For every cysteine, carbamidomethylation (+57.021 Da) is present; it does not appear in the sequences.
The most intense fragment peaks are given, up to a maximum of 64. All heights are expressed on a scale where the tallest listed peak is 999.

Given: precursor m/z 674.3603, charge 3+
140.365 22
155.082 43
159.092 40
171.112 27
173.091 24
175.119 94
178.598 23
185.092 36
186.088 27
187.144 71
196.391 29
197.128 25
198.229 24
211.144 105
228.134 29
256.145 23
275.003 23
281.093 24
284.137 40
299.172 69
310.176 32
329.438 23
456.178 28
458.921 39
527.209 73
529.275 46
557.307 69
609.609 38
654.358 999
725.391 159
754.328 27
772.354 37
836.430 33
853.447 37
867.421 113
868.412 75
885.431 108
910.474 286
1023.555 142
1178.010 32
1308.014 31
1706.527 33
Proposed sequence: ETENAINILLGQAPGPIDR
Chance of being right: 0.50
Lower-ranked matches: ETENALNILLGQAPGPIDR (0.50)
Fragment assignments, assuming the first: internal-PG at 155.082; internal-LG at 171.112; y1 at 175.119; internal-NA at 186.088; internal-PI at 211.144; internal-IN at 228.134; internal-NAI at 299.172; b4-H2O at 456.178; b5-H2O at 527.209; y5 at 557.307; y6 at 654.358; y7 at 725.391; b7-H2O at 754.328; b7 at 772.354; y8-NH3 at 836.430; y8 at 853.447; b8-H2O at 867.421; b8-NH3 at 868.412; b8 at 885.431; y9 at 910.474; y10 at 1023.555

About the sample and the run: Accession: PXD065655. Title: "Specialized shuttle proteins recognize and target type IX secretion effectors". Species: Flavobacterium johnsoniae. The sample: strain: CJ1827 (streptomycin-resistant derivative of ATCC 17061); material: cell lysate; medium: Casitone Yeast Extract (CYE); extract: anti-GFP co-immunoprecipitation after DSSO cross-linking. Peptides were generated by digestion with trypsin. Acquisition instrument: Q Exactive Plus. These are deconvoluted peaks, so an ion of higher charge, the precursor included, can appear at its 1+ m/z.